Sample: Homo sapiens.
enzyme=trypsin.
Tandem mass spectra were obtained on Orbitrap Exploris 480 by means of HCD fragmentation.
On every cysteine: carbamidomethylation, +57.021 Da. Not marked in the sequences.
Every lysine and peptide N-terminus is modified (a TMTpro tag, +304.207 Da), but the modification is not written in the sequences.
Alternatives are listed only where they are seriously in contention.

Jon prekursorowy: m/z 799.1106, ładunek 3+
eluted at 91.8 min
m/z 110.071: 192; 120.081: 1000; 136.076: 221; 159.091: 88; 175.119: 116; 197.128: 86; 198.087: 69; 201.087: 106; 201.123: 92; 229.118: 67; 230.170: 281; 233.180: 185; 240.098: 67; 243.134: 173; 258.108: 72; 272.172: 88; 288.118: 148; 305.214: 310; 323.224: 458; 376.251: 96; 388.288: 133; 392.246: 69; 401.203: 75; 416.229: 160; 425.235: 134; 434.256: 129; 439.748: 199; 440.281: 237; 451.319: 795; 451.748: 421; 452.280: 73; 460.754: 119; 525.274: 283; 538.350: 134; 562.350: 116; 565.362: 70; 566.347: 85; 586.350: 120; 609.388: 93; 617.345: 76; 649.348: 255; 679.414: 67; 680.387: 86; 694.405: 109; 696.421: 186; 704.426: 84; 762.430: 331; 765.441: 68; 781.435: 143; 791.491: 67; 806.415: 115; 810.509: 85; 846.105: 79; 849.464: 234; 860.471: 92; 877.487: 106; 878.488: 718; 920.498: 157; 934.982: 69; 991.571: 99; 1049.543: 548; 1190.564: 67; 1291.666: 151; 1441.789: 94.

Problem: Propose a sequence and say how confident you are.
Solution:
- ESQISAEIELLPTNDK (firm, 99%)

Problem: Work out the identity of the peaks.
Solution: internal SAE = 288.118 | tag ion = 305.214 | internal ISAE = 401.203 | b1 = 434.256 | y5++ = 439.748 | y1 = 451.319 | y2 = 566.347 | b3 = 649.348 | y3 = 680.387 | b4 = 762.430 | y4 = 781.435 | b5 = 849.464 | y5-H2O = 860.471 | y5 = 878.488 | b6 = 920.498 | y6 = 991.571 | b7 = 1049.543 | b9 = 1291.666